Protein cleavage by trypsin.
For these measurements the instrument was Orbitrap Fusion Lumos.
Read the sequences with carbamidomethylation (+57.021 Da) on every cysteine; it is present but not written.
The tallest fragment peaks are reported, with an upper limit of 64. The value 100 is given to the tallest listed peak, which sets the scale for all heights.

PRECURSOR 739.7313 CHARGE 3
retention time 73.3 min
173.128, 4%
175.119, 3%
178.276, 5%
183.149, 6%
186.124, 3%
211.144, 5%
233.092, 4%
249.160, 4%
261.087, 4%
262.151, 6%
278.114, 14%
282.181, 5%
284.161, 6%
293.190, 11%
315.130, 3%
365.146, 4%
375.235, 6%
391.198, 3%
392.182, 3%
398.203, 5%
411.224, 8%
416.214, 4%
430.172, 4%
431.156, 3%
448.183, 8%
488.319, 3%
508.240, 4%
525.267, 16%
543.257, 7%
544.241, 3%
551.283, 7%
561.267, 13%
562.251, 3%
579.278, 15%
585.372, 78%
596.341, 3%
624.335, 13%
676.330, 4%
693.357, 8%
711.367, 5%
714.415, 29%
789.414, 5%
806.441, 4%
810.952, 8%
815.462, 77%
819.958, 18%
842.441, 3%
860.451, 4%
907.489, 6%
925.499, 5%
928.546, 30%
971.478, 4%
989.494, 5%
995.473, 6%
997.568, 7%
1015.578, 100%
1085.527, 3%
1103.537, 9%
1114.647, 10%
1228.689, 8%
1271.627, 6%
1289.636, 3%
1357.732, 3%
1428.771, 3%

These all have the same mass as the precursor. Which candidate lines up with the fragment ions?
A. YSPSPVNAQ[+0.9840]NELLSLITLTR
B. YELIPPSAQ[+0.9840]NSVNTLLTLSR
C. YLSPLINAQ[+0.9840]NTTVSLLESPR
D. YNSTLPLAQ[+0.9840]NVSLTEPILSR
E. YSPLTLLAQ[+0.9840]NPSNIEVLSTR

YNSTLPLAQ[+0.9840]NVSLTEPILSR, option D.

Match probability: 0.98
Assigned peaks:
1015.578,y9+
585.372,y5+
815.462,y7+
928.546,y8+
714.415,y6+
819.958,y15++
525.267,internal-PLAQ[+0.9840]N
579.278,b5+
278.114,b2+
624.335,internal-PLAQ[+0.9840]NV
561.267,b5-H2O+
293.190,y5++
1114.647,y10+
1103.537,b10+
1228.689,y11+
411.224,internal-PLAQ[+0.9840]
810.952,y15-H2O++
448.183,b4-H2O+
997.568,y9-H2O+
551.283,a5+
375.235,y3+
1271.627,b12-H2O+
183.149,internal-LP-CO
262.151,y2+
989.494,b9+
282.181,internal-PLA
789.414,b7+
211.144,internal-LP
860.451,b8+
365.146,b3+
676.330,b6+
971.478,b9-H2O+
416.214,internal-NSTL
261.087,b2-NH3+
1357.732,y12+
1428.771,y13+
1085.527,b10-H2O+
315.130,internal-AQ[+0.9840]N
175.119,y1+
488.319,y4+
1289.636,b12+
562.251,b5-NH3+
842.441,b8-H2O+